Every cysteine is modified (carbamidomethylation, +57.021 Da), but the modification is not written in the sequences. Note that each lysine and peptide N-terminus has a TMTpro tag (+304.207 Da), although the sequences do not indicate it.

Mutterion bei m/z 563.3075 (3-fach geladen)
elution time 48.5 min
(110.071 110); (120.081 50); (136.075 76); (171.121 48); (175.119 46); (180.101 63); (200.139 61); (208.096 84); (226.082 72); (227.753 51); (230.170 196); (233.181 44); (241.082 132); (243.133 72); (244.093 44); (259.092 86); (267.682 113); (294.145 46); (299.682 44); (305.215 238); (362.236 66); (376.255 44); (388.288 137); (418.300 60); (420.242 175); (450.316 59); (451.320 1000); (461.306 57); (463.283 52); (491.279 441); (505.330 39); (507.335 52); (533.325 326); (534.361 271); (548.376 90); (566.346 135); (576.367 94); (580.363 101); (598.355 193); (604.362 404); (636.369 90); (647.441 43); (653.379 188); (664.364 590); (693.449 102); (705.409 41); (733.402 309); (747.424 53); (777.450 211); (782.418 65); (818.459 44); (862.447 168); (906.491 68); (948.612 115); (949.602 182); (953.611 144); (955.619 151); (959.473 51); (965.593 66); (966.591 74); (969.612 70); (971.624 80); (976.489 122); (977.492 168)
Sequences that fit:
- DLMLEESDK (0.99)
Mods: only the fixed ones | Molecular formula: C60[13C]14H124N12[15N]4O25S | Error: +0.7 ppm | Backbone bonds with an ion: 8 of 8 | Taxon: Homo sapiens | Precursor neutral mass: 1686.901 Da
Matched peaks: 305.215 intact tag; 420.242 b1; 451.320 y1; 505.330 a2; 533.325 b2; 566.346 y2; 636.369 a3; 653.379 y3; 664.364 b3; 777.450 b4; 782.418 y4; 906.491 b5

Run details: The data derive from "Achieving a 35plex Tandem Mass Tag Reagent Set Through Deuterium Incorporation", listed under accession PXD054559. The sample is from Homo sapiens. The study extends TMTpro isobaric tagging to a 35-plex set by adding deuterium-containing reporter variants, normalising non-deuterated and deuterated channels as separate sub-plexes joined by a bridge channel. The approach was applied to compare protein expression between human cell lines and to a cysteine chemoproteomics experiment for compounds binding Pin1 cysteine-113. Sample details: material: cells. Cleaved with trypsin. Peptide fragmentation: HCD.